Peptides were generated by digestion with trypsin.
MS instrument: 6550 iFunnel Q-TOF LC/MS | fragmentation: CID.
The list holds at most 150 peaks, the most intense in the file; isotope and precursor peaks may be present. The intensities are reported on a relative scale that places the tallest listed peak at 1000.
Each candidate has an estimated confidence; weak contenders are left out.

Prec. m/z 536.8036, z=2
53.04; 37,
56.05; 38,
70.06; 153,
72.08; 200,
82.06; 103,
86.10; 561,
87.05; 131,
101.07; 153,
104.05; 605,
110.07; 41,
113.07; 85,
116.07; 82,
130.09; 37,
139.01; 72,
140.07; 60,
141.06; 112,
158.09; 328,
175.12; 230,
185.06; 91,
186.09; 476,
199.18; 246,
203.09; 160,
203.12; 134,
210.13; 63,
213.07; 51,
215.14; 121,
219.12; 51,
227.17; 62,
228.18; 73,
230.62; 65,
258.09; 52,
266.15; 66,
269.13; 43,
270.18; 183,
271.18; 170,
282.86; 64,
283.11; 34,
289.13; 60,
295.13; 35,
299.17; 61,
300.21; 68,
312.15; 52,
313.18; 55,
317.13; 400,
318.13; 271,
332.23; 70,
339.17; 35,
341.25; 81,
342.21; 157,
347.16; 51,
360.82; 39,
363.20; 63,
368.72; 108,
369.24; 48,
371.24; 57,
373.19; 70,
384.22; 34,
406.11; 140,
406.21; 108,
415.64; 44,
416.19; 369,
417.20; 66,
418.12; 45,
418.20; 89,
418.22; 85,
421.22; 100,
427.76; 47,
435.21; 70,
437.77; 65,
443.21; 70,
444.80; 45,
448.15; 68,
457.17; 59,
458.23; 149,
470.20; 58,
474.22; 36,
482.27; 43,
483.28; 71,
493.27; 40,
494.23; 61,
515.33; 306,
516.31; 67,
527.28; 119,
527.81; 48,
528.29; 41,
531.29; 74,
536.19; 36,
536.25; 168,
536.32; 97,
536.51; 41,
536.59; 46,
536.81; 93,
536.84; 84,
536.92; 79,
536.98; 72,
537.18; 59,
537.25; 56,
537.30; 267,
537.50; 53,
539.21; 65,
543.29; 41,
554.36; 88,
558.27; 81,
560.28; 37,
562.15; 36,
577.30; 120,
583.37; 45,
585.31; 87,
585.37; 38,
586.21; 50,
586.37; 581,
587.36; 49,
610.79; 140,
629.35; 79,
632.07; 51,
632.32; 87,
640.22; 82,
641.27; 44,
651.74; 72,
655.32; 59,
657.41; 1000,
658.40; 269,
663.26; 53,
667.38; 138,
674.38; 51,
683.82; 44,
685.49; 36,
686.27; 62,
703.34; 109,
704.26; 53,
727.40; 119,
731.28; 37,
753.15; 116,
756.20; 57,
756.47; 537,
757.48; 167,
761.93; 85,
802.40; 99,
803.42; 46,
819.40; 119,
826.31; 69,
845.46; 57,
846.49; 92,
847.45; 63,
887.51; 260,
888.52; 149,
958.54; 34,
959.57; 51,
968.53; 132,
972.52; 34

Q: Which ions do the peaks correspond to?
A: 175.12 = y1 +R, 515.33 = y5, 586.37 = y6 +A, 657.41 = y7 +A, 756.47 = y8 +V, 887.51 = y9 +M, 958.54 = y10 +A, 186.09 = b2 +NA, 317.13 = b3 +M, 416.19 = b4 +V, 558.27 = b6 +AA, 470.20 = b5-NH3, 87.05 = a1, 158.09 = a2, 289.13 = a3, 299.17 = internal-VAAG, 373.19 = internal-AMVA, 72.08 = imm. V, 86.10 = imm. L/I, 104.05 = imm. M, 417.20 = b4 13C, 757.48 = y8 13C, 888.52 = y9 13C

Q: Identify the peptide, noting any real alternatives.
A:
1. NAMVAAGALVR, confident

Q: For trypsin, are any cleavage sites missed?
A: Zero.

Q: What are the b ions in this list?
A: b2, b3, b4 and b6.

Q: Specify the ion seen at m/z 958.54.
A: The ion y10 accounts for m/z 958.54: the last 10 residues (AMVAAGALVR), charge 1+.